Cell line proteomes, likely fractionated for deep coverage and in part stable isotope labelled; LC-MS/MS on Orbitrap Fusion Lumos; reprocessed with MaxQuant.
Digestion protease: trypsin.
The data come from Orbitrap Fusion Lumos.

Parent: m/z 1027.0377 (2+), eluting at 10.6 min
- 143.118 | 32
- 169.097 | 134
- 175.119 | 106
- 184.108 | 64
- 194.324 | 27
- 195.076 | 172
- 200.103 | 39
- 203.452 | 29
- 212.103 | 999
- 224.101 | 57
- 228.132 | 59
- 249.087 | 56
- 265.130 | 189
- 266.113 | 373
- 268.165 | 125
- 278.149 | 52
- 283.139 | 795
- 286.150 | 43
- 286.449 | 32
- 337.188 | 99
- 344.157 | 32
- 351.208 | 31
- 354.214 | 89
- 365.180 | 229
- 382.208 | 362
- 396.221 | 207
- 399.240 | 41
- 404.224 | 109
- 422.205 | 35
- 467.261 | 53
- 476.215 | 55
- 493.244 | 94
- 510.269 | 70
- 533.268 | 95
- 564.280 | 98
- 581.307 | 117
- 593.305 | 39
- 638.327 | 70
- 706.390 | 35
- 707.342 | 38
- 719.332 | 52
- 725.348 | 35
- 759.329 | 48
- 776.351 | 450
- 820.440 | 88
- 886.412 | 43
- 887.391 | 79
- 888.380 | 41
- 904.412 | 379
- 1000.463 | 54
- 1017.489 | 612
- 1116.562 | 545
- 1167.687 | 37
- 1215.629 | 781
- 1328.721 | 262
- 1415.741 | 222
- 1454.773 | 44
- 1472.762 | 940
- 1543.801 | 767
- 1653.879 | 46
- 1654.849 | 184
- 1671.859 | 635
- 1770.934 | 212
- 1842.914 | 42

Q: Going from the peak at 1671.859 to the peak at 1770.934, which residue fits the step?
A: The residue matching the gap of 99.075 is valine (V), residue mass 99.068.

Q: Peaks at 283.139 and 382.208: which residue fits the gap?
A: The peaks are 99.069 apart, matching valine (V) with residue mass 99.068.

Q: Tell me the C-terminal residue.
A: Arginine, i.e. R.

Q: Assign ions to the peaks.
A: [(169.097, "internal PA"), (175.119, "y1"), (184.108, "a2"), (195.076, "b2-17"), (200.103, "internal QA"), (212.103, "b2"), (228.132, "internal VQ"), (265.130, "b3-18"), (266.113, "b3-17"), (268.165, "internal PAV"), (283.139, "b3"), (286.150, "y2-17"), (344.157, "internal QAGS"), (354.214, "a4"), (365.180, "b4-17"), (382.208, "b4"), (396.221, "internal PAVQ"), (404.224, "y3"), (467.261, "internal PAVQA"), (493.244, "b5-17"), (510.269, "b5"), (533.268, "y4"), (564.280, "b6-17"), (581.307, "b6"), (638.327, "b7"), (707.342, "b8-18"), (719.332, "y6"), (725.348, "b8"), (759.329, "y7-17"), (776.351, "y7"), (820.440, "b9-18"), (887.391, "y8-17"), (904.412, "y8"), (1000.463, "y9-17"), (1017.489, "y9"), (1116.562, "y10"), (1215.629, "y11"), (1328.721, "y12"), (1415.741, "y13"), (1454.773, "y14-18"), (1472.762, "y14"), (1543.801, "y15"), (1654.849, "y16-17"), (1671.859, "y16"), (1770.934, "y17")]

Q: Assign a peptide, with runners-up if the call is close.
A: NPAVQAGSIVVLQGGEETQR, probability 99%

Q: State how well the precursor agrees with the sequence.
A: The theoretical value, m/z 1027.0373, yields a relative error of +0.4 ppm.

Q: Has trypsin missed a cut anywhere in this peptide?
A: No missed sites.